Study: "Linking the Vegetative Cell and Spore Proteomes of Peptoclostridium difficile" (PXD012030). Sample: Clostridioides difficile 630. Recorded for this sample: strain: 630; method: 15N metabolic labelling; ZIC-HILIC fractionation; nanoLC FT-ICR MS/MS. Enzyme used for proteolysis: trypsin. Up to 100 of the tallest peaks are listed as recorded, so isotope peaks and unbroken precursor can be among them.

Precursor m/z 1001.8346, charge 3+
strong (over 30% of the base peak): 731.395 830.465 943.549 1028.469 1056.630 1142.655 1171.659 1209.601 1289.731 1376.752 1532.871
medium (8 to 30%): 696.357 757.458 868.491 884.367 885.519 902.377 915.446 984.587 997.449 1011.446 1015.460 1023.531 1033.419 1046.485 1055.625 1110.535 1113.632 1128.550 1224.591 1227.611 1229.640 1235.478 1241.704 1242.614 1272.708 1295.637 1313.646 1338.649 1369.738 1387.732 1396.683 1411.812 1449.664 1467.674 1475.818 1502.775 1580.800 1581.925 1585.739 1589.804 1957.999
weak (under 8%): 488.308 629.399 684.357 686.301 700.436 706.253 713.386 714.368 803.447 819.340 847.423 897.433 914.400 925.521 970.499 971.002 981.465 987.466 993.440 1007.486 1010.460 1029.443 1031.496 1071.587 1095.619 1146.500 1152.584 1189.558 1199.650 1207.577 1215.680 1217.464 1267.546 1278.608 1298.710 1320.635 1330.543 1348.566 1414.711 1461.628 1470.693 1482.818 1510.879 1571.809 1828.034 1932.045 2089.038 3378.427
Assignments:
488.308	y4+
731.395	y6+ +NE
830.465	y7+ +V
943.549	y8+ +I
1056.630	y9+ +I
1171.659	y10+ +D
1272.708	y11+ +T
1387.732	y12+ +D
1502.775	y13+ +D
1589.804	y14+ +S
1957.999	y18+
2089.038	y19+ +M
713.386	b7+
915.446	b9+ +SD
1046.485	b10+ +M
1242.614	b12+ +PV
1313.646	b13+ +A
714.368	y6-NH3+
1369.738	y12-H2O+
970.499	y18-H2O++
971.002	y18-NH3++
696.357	b7-NH3+
897.433	b9-H2O+
1028.469	b10-H2O+
1224.591	b12-H2O+
1295.637	b13-H2O+
1396.683	b14-H2O+
Candidates:
- ILNGESVSDMPVATSDDTDIIVNEDILK 99%
Modifications: none | Molecular formula: C127H211N31O50S | Monoisotopic mass: 3002.4642 Da | Precursor error: +5.9 ppm | Intensity explained: 41% | Bonds covered: 15 of 27 | From protein: ABC-type transport system, sugar-family extracellular solute-binding protein (CD630_08730, Q18A65) | Neutral mass: 3002.482 Da